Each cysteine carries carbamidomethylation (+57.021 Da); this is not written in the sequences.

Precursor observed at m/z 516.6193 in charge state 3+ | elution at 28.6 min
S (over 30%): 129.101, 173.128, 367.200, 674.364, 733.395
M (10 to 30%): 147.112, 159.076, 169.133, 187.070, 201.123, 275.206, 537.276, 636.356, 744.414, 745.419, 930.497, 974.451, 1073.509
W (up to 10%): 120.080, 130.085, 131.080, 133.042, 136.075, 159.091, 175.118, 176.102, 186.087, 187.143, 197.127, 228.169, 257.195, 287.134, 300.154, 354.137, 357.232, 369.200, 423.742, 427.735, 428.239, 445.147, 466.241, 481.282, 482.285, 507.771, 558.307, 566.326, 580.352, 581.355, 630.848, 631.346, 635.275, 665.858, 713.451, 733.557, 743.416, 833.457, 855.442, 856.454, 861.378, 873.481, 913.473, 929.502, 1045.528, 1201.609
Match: SLSEFRDPELVKK
Estimated probability: 99%
Modifications: none
Intensity explained: 37%
Cleavages seen: 6 of 12
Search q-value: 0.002
Protein: Stress-induced-phosphoprotein 1 (sti-1, O16259)
Position in protein: 106-118
Precursor neutral mass: 1546.836 Da
Residues the ladder does not order: S1-L2, F5-D7, P8-V11
Peak assignments: Imm-F = 120.080, y1-H2O = 129.101, y1-NH3 = 130.085, y1 = 147.112, a2 = 173.128, b2 = 201.123, y2-H2O = 257.195, y2 = 275.206, y6^2+ = 357.232, y9^2+ = 566.326, y10^2+ = 630.848, y10^2+ M+1 = 631.346, y11^2+ = 674.364, y6 = 713.451

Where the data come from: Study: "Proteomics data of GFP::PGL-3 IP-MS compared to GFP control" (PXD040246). The sample was sourced from Caenorhabditis elegans. Experimental condition: material: embryos; treatment: heat stress (26 °C); extract: GFP-Trap immunoprecipitation. The protease here was trypsin. Precursors were fragmented using HCD; instrument: Orbitrap Exploris 480.